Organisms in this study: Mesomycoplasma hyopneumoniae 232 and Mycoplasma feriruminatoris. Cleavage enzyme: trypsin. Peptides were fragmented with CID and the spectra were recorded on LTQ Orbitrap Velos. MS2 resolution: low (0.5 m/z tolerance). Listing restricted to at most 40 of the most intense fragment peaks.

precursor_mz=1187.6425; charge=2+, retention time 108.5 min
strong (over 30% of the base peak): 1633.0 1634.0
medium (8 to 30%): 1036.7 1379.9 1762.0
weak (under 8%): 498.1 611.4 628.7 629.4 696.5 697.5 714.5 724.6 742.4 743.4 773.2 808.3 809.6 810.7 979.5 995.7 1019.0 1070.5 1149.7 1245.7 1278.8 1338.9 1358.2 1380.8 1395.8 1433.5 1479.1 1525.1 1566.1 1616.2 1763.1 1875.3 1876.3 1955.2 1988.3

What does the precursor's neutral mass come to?
2373.270 Da, i.e. (m/z − 1.00728) × 2.

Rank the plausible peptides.
GTDIILEPGVTELGGLYILGTDK
Confidence: secure, 99%

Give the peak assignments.
629.4 is y(6)-NH3 | 714.5 is a(7) | 724.6 is b(7)-H2O | 742.4 is b(7) | 743.4 is b(7) iso1 | 809.6 is y(7) | 979.5 is y(9) | 995.7 is b(10) | 1036.7 is y(10) | 1149.7 is y(11) | 1278.8 is y(12) | 1338.9 is b(13) | 1379.9 is y(13) | 1380.8 is y(13) iso1 | 1395.8 is b(14) | 1479.1 is y(14) | 1566.1 is b(16) | 1633.0 is y(16) | 1634.0 is y(16) iso1 | 1762.0 is y(17) | 1763.1 is y(17) iso1 | 1955.2 is b(19) | 1988.3 is y(19)

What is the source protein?
Protein translocase subunit SecA (secA, Q601A7, Mesomycoplasma hyopneumoniae), residues 487 to 509.

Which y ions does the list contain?
y7, y9, y10, y11, y12, y13, y14, y16, y17 and y19.

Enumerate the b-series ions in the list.
b7, b10, b13, b14, b16 and b19.